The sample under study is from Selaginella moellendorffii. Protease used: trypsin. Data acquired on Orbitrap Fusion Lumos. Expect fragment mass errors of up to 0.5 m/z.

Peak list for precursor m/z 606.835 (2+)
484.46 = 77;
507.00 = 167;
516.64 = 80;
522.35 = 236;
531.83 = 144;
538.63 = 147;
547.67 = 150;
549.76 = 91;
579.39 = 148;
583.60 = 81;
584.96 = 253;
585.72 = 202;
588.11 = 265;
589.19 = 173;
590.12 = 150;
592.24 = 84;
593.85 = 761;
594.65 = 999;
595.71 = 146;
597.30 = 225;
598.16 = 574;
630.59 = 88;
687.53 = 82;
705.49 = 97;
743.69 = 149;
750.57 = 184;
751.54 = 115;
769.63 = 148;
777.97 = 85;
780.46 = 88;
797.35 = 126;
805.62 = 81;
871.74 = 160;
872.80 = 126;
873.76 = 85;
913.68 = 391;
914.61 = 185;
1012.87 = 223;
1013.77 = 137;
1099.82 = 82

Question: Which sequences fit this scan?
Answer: LSVYDIYIAR
ID confidence: 0.99

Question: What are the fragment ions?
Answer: precursor-H2O++ (598.16) | y7+ (913.68) | y4+ (522.35) | y8+ (1012.87) | y7+ 13C (914.61) | y6+ (750.57) | y8++ (507.00) | y8+ 13C (1013.77) | y6+ 13C (751.54) | y9+ (1099.82) | b8++ (484.46)